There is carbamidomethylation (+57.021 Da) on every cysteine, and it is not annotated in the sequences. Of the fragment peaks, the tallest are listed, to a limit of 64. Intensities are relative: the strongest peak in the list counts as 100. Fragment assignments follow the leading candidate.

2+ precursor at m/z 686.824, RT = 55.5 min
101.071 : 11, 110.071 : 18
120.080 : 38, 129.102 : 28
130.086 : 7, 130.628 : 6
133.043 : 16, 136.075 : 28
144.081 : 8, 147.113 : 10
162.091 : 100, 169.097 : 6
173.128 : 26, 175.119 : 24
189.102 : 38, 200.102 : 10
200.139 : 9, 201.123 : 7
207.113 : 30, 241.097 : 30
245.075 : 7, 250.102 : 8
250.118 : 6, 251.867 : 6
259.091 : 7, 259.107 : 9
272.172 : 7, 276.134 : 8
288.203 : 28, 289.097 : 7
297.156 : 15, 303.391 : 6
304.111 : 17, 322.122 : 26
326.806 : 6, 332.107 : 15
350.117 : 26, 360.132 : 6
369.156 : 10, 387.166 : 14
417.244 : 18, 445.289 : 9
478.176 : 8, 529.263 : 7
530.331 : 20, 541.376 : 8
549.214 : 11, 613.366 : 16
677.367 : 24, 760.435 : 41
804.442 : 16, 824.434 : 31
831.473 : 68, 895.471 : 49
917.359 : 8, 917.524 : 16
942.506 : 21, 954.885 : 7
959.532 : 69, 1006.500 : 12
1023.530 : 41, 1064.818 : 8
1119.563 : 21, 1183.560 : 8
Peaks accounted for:
175.119 → y1
288.203 → y2
417.244 → y3
530.331 → y4
677.367 → y5
824.434 → y6
895.471 → y7
1023.530 → y8
1183.560 → y9
350.117 → b2
478.176 → b3
549.214 → b4
613.366 → y5-CH4SO
760.435 → y6-CH4SO
831.473 → y7-CH4SO
959.532 → y8-CH4SO
1006.500 → y8-NH3
1119.563 → y9-CH4SO
332.107 → b2-H2O
162.091 → a1
322.122 → a2
360.132 → int(CQA)
101.071 → imm(Q)
120.080 → imm(F)
133.043 → imm(C(cam))
Leading candidate: [Acetyl]-FCQAFM[Oxidation]LELR (probable, 85%); alternatively something unlisted (outside chance, 15%)
Modifications: acetylation on the N-terminus and oxidation on M6
Formula: C61H93N15O17S2
Monoisotopic mass: 1371.6315 Da
Matched intensity: 59%
Cleavages seen: 9 of 9
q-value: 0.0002
Neutral mass: 1371.633 Da

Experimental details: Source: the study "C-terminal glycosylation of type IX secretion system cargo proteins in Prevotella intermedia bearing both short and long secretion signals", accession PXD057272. Organism(s): Prevotella intermedia ATCC 25611 = DSM 20706. Conditions of this sample: strain: ATCC 25611; medium: brain-heart infusion and tryptic soy broth with hemin, vitamin K and cysteine; time: 24 h growth. The proteins were cleaved with trypsin. Measurements were performed with Orbitrap Fusion Lumos as the instrument.